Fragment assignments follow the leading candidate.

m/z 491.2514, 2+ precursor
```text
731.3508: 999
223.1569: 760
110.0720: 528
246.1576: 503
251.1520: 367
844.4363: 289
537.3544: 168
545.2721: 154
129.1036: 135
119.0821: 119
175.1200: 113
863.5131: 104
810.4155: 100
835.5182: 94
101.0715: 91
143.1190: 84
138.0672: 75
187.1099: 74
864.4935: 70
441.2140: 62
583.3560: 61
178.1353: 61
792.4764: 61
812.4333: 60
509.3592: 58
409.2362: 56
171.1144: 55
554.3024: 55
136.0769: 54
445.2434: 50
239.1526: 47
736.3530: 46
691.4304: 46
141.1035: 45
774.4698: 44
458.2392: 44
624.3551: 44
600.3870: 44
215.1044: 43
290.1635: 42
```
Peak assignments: 175.1200 -> y1 | 246.1576 -> y2 | 458.2392 -> y4 | 545.2721 -> y5 | 731.3508 -> y6 | 844.4363 -> y7 | 251.1520 -> b2 | 736.3530 -> b6 | 441.2140 -> y4-NH3 | 223.1569 -> a2 | 409.2362 -> a3 | 110.0720 -> H immonium
Likeliest peptide: HIWSPDAR
Estimated confidence: near certain, 99%
Other possibilities: none
Molecular formula: C44H64N14O12
Calculated mass: 980.4828 Da
Share of listed intensity explained: 66%
Cleavages seen: 6 of 7
Source protein: 7-carboxy-7-deazaguanine synthase (queE, A0A4P6HIV8)
Measured neutral mass: 980.488 Da

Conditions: Recorded for this sample: material: cells; genotype: wild type; treatment: electron donor: ethanol; dose: 20 mM; medium: sulfate basal medium with cobalt and vitamin B12; time: mid-exponential phase. Digestion was done with trypsin. These are HCD spectra acquired on Orbitrap Exploris 480.